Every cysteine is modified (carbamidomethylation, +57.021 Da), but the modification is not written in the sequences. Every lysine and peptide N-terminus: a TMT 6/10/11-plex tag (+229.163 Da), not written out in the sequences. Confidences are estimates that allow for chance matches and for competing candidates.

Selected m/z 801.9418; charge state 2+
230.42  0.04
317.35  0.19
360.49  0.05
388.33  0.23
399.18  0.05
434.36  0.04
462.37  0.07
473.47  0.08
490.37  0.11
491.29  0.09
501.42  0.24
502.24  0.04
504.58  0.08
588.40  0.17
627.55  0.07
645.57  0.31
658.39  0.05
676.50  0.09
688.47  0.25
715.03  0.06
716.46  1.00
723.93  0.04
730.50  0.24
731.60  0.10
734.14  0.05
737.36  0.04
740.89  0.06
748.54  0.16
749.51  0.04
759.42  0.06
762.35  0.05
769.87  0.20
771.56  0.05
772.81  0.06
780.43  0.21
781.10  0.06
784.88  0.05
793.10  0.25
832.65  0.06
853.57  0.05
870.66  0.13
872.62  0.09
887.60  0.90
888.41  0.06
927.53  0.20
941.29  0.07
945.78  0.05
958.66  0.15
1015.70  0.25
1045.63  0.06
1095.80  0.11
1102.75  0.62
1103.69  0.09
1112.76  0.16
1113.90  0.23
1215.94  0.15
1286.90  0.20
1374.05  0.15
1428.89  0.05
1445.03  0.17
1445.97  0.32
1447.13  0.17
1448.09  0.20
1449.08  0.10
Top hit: SALSGAPGGPAGYLR, confident
Mods: only the fixed ones
Elemental formula: C68[13C]4H116N19[15N]O21
Calculated mass: 1601.8728 Da
Error: -2.4 ppm
Intensity explained: 62%
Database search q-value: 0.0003
Source protein: Pyruvate kinase PKLR (Pklr, P53657)
Taxon: Mus musculus
Precursor neutral mass: 1601.869 Da
Stretches of unproven order: P7-G8, P10-A11, G12-L14
Interpreted peaks: b_1 = 317.35, a_2 = 360.49, b_2 = 388.33, y_3-NH3 = 434.36, a_3 = 473.47, y_4-H2O = 490.37, b_3 = 501.42, b_3 isotope = 502.24, b_4 = 588.40, b_5-H2O = 627.55, b_5 = 645.57, y_6 = 676.50, a_6 = 688.47, b_6 = 716.46, precursor-H2O++ = 793.10, b_8-NH3 = 853.57, b_8 = 870.66, y_9 = 887.60, y_9 isotope = 888.41, b_9 = 927.53, y_10 = 958.66, y_11 = 1015.70, b_11 = 1095.80, y_12 = 1102.75, y_12 isotope = 1103.69, y_13 = 1215.94, y_14 = 1286.90, b_14 = 1428.89

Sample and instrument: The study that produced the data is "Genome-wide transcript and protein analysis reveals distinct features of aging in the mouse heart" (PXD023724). organism=Mus musculus. Sample conditions: strain: Diversity Outbred; material: heart; mixed in run: 10 mice of ages 6, 12 and 18 months, both sexes. Digestion: trypsin. Fragmentation by CID; spectra measured on Orbitrap Fusion. Fragment masses are of low resolution, good to about 0.5 m/z.